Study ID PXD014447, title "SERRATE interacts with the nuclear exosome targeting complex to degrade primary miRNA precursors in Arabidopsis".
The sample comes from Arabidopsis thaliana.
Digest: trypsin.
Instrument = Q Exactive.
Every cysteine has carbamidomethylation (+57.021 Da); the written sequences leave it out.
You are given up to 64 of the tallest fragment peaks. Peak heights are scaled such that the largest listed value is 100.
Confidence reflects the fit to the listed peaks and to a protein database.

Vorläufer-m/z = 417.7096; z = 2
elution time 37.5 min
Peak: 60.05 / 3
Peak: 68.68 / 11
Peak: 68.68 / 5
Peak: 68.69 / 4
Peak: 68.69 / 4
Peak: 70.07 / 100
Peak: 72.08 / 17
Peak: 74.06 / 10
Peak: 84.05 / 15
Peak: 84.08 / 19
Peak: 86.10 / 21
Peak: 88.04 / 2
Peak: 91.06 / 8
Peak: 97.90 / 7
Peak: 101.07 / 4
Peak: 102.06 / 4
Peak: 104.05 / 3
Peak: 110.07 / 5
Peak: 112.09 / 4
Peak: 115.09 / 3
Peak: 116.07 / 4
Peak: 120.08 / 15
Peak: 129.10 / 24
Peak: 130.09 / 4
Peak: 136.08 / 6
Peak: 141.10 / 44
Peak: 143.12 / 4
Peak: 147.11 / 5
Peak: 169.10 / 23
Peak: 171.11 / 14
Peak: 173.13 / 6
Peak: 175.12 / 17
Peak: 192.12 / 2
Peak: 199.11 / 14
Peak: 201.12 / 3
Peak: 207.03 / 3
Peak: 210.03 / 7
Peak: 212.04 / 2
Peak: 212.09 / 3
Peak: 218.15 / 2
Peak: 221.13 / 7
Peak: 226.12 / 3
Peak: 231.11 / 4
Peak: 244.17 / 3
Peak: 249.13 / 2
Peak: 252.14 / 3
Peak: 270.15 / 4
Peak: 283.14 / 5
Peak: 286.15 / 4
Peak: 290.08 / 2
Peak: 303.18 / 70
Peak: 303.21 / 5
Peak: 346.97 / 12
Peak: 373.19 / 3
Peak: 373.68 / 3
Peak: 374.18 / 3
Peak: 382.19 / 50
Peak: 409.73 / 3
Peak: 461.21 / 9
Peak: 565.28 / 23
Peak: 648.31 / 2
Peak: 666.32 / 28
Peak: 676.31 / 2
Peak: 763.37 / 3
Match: APTFDQR
Conf.: almost certain, 98%
Competing matches: none
Modifications: none; Elemental formula: C36H55N11O12; Mass error: +1.8 ppm; Share of listed intensity explained: 68%; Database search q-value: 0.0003; Neutral mass: 833.405 Da; Stretches of unproven order: F4-D5
Peak labels:
mz,ion
70.07,imm P
74.06,imm T
84.05,imm Q-NH3
88.04,imm D
101.07,imm Q
112.09,imm R-NH3
120.08,imm F
141.10,a2
169.10,b2
171.11,internal PT-CO
175.12,y1
199.11,internal PT
221.13,internal TF-CO
231.11,internal TF-H2O
249.13,internal TF
252.14,b3-H2O
270.15,b3
283.14,y4++
286.15,y2-NH3
303.18,y2
373.19,y6-H2O++
373.68,y6-NH3++
382.19,y6++
461.21,internal PTFD
565.28,y4
648.31,y5-H2O
666.32,y5
763.37,y6